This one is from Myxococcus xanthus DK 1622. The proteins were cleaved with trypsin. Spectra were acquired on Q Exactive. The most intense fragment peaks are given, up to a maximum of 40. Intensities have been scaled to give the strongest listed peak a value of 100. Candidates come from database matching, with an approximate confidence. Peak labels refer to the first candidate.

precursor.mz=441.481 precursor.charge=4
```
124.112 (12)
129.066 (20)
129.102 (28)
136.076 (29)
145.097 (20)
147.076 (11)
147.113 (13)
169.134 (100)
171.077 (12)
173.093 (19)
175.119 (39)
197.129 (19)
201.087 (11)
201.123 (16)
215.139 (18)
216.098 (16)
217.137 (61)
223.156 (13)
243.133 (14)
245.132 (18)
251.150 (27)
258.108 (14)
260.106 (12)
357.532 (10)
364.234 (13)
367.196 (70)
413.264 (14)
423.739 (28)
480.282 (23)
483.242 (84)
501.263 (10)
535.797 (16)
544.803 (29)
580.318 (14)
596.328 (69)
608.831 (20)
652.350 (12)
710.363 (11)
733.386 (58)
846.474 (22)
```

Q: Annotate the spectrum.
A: int GA at 129.066, int AE-CO at 173.093, y1 at 175.119, int AE at 201.087, int EI-CO at 215.139, int QS at 216.098, a2 at 217.137, int IH-CO at 223.156, int EI at 243.133, b2 at 245.132, int IH at 251.150, int GAE at 258.108, int MQ at 260.106, int IIH at 364.234, y6++ at 367.196, y7++ at 423.739, y8++ at 480.282, y4 at 483.242, y9-H2O++ at 535.797, y9++ at 544.803, y10++ at 580.318, y5 at 596.328, y11++ at 608.831, y12++ at 652.350, y6 at 733.386, y7 at 846.474

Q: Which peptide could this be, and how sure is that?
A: LMQSSGAEIIHLGHNR [0.98]

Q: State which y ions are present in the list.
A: y1, y4, y5, y6, y7, y8, y9, y10, y11 and y12.

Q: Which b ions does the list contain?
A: b2.

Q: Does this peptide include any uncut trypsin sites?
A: Zero missed sites.

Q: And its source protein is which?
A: Fused isobutyryl-CoA mutase (icmF, Q1DA41), residues 41 to 56.